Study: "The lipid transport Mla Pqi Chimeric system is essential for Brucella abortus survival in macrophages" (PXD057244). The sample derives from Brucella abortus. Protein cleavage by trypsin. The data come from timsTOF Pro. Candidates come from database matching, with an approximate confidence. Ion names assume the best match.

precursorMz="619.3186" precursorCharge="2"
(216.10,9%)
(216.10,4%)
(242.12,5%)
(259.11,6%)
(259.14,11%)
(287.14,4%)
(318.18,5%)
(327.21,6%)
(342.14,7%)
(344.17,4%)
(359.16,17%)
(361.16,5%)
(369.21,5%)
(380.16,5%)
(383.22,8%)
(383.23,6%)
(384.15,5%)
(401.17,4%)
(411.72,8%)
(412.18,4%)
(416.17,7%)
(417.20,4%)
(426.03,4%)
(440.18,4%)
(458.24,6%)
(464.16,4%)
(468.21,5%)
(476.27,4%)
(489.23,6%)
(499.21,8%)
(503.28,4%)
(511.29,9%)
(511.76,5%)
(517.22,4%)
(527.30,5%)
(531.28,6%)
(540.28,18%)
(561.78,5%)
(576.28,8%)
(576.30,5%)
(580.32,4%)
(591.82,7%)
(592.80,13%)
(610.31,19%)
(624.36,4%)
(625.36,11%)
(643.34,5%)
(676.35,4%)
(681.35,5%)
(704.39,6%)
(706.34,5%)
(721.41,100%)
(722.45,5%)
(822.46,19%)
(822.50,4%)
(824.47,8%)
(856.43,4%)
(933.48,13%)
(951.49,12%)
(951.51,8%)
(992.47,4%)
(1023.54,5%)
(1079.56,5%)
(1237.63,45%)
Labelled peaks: 383.22 = y3; 624.36 = y6; 721.41 = y7; 822.46 = y8; 951.49 = y9; 1079.56 = y11; 540.28 = y11^2; 216.10 = b3; 287.14 = b4; 416.17 = b5; 517.22 = b6; 992.47 = b11; 704.39 = y7-17; 933.48 = y9-18; 531.28 = y11-18^2; 499.21 = b6-18; 259.14 = a4; 489.23 = a6; 610.31 = prec-18^2; 359.16 = int GAET; 369.21 = int TPLG
Peptide candidates: {"SAGAETPLGAHAR": "99%"}
Modified residues: none
Molecular formula: C51H84N18O18
Intensity explained: 50%
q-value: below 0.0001
Observed mass: 1236.623 Da
Order not shown by the fragments: S1-A2, L8-A10, A12-R13